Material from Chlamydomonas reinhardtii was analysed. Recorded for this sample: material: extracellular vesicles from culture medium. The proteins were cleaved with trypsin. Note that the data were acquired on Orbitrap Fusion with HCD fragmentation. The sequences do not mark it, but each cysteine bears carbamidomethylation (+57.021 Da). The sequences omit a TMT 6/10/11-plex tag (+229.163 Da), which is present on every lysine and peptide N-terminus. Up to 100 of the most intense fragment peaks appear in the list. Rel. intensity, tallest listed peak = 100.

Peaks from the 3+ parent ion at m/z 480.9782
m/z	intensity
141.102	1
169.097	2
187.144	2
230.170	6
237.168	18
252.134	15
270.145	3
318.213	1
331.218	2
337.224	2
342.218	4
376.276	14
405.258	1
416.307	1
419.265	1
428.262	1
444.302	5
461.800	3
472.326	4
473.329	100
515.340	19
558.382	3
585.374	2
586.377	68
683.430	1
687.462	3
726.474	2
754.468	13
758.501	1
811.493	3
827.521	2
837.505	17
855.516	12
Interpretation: TIAAPATLPK (confidence 0.99)
Theoretical neutral mass: 1439.9117 Da; Error: +0.7 ppm; Intensity explained: 93%; Bond coverage: 9 of 9; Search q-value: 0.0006; Source protein: Kringle domain-containing protein (CHLRE_05g240900v5, A0A2K3DT71); Protein positions: 387-396; Cleavage: one end was not made by the enzyme; Order not fixed by the main ion series: none
Assigned peaks:
m/z 141.10: internal AP-CO
m/z 169.10: internal AP
m/z 230.17: tag ion
m/z 237.17: y2^2
m/z 252.13: internal PAT-H2O
m/z 270.15: internal PAT
m/z 331.22: b1
m/z 376.28: y1
m/z 416.31: a2
m/z 444.30: b2
m/z 473.33: y2
m/z 515.34: b3
m/z 558.38: a4
m/z 586.38: b4
m/z 683.43: b5
m/z 687.46: y4
m/z 726.47: a6
m/z 754.47: b6
m/z 758.50: y5
m/z 827.52: a7
m/z 837.51: b7-H2O
m/z 855.52: b7